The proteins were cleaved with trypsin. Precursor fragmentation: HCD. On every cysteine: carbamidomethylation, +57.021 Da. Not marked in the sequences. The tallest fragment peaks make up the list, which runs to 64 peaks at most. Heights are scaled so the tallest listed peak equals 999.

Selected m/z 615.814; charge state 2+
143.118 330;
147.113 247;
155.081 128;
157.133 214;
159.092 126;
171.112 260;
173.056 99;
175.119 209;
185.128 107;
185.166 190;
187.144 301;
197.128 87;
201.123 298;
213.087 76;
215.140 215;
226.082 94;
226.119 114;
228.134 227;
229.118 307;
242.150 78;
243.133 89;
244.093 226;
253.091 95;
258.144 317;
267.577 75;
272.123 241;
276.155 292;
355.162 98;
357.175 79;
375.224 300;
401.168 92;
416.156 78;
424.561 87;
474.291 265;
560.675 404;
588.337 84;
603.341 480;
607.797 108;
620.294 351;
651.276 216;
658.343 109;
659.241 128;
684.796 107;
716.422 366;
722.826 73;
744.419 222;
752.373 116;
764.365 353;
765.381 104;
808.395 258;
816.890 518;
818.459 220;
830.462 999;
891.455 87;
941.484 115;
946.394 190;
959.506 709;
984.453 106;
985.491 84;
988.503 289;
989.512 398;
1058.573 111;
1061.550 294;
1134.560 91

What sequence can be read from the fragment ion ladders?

The precursor has m/z 615.814 and charge 2+, which gives a neutral mass of 1229.613 Da.

We read the y series from the C-terminus, starting from water plus a proton (19.018):
y1 147.113: +128.095 = K
y2 276.155: +129.042 = possibly E
y3 375.224: +99.069 = V
y4 474.291: +99.067 = V
y5 603.341: +129.050 = E
y6 716.422: +113.081 = L/I
y7 830.462: +114.040 = N
y8 959.506: +129.044 = E
y9 1058.573: +99.067 = V
Delta (MH+ - last y): 172.05 = a gap that could be D + G

From a start of one proton (1.007), the b ions read from the N-terminal end:
b2 173.056: +172.049 = a gap that could be D + G
b3 272.123: +99.067 = V
b4 401.168: +129.045 = E

Combined: [172.049]VENLEVV[129.042]K. These steps give only the mass of each gap. L is written for L/I.

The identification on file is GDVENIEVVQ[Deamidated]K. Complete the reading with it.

172.049 Da is GD, whose residues add up to 172.048.
129.042 Da is Q[Deamidated], whose residues add up to 129.043.
The whole peptide comes to 1229.614 Da, against 1229.613 measured.

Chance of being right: 0.99
Peak identities: 147.113 = y1 +K | 276.155 = y2 +Q[Deamidated] | 375.224 = y3 +V | 474.291 = y4 +V | 603.341 = y5 +E | 716.422 = y6 +I | 830.462 = y7 +N | 959.506 = y8 +E | 1058.573 = y9 +V | 173.056 = b2 +GD | 272.123 = b3 +V | 401.168 = b4 +E | 258.144 = y2-18 | 357.175 = internal-ENI